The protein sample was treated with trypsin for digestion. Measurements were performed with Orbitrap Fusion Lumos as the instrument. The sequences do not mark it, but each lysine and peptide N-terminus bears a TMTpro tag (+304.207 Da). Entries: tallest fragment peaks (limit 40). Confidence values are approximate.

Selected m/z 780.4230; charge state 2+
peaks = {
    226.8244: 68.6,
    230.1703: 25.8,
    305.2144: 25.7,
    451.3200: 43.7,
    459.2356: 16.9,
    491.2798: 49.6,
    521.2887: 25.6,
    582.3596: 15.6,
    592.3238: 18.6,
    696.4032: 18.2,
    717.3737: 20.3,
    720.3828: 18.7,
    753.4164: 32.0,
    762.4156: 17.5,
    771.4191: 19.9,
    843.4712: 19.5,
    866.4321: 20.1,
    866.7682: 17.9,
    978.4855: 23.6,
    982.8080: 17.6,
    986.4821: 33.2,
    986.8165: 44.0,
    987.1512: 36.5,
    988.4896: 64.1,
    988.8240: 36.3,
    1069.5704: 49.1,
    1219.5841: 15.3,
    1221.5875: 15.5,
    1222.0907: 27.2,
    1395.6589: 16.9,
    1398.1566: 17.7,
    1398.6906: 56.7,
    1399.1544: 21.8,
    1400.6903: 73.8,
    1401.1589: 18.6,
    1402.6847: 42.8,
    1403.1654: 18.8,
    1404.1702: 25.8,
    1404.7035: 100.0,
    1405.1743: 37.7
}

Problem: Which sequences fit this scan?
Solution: GEPEFNMK
ID confidence: almost certain, 99%

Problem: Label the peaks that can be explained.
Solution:
451.3200,y1+
582.3596,y2+
696.4032,y3+
843.4712,y4+
1069.5704,y6+
491.2798,b2+
717.3737,b4+
978.4855,b6+
771.4191,parent-H2O++
305.2144,tag ion